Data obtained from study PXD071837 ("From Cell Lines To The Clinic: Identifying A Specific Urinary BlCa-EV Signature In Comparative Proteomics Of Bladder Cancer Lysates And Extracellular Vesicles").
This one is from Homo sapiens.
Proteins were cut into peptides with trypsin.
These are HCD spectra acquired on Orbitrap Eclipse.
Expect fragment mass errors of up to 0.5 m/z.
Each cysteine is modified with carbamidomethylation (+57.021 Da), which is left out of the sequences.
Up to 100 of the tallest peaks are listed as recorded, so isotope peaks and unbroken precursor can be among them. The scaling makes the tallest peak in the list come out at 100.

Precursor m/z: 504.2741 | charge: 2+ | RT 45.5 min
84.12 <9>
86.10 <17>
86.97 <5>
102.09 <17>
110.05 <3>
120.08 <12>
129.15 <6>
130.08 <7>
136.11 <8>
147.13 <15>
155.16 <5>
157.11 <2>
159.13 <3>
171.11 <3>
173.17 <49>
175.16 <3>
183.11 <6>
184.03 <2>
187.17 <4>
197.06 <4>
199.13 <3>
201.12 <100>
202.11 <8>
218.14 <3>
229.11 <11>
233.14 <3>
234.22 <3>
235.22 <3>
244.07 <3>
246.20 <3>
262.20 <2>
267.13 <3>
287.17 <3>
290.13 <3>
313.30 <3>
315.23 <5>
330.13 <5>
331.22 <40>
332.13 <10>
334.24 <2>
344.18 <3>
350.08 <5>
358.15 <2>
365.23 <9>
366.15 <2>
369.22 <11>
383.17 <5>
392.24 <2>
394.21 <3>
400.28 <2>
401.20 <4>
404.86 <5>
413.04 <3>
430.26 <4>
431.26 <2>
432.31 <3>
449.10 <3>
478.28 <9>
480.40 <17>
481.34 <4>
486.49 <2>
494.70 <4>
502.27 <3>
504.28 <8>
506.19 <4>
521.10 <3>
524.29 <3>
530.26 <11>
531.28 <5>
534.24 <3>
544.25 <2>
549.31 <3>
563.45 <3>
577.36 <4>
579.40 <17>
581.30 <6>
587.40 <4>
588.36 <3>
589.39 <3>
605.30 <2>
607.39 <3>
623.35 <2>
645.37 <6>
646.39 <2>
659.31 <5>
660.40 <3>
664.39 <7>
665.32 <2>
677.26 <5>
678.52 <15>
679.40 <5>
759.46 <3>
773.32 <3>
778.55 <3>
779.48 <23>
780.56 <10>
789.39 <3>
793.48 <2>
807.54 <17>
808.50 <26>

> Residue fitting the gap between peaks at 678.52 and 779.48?
The residue matching the gap of 100.96 is threonine (T), residue mass 101.05.

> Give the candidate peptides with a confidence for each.
- DLTEAFLAK 99%

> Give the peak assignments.
y1 +K 147.13, y2 +A 218.14, y3 +L 331.22, y4 +F 478.28, y5 +A 549.31, y6 +E 678.52, y7 +T 779.48, b2 +DL 229.11, b3 +T 330.13, b5 +EA 530.26, b6 +F 677.26, y1-H2O 129.15, y1-NH3 130.08, b6-H2O 659.31, a2 201.12, L/I immonium 86.10, F immonium 120.08, y6 isotope 679.40, y7 isotope 780.56